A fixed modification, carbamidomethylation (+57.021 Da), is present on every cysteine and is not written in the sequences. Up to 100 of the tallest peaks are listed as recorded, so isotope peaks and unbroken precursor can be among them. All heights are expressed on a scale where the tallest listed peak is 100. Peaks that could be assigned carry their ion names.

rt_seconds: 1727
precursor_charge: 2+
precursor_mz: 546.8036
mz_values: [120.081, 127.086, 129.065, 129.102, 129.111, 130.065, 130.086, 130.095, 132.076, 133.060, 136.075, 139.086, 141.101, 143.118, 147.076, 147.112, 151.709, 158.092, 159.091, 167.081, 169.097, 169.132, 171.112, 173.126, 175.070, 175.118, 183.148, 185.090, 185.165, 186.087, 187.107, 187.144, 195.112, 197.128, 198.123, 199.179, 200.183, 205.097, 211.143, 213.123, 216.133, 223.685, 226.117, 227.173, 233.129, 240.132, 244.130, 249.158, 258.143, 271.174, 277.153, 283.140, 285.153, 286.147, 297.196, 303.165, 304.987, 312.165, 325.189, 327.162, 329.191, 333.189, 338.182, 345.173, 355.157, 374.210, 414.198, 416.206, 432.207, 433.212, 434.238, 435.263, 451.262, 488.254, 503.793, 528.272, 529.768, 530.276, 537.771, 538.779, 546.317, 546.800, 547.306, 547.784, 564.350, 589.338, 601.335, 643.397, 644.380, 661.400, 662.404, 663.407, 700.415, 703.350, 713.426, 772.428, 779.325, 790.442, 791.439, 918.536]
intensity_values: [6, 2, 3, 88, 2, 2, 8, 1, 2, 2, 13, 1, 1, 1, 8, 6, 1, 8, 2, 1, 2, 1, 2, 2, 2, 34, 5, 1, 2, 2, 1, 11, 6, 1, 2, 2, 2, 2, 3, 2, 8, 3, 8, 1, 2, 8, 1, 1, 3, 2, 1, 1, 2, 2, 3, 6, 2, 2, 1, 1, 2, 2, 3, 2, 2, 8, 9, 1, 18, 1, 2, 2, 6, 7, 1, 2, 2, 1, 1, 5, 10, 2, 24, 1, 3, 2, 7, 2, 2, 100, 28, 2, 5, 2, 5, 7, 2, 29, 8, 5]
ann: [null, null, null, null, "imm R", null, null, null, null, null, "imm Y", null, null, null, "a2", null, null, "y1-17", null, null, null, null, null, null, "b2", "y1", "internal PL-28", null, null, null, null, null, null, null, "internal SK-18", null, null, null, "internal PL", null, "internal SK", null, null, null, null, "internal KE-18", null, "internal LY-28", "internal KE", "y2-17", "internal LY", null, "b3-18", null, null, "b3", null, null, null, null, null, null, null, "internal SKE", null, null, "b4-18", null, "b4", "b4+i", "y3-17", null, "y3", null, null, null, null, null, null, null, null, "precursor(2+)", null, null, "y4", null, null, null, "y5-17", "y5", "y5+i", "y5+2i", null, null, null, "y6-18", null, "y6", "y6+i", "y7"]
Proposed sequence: SSKEPLYIR, almost certain, 99%
Modifications: none; Chemical formula: C49H81N13O15; Precursor mass error: -4.4 ppm; Protein: Telomere length regulation protein TEL2 homolog (Telo2, Q9DC40); Location: 509-517; Neutral mass: 1091.593 Da; Order taken from the database: Y7-I8

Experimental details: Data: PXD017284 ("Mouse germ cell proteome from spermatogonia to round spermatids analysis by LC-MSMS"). The sample under study is from Mus musculus. Conditions of this sample: material: male germ cells; fraction: fraction 3. Protease for the digest: trypsin. MS2 spectra: HCD, acquired on Q Exactive HF.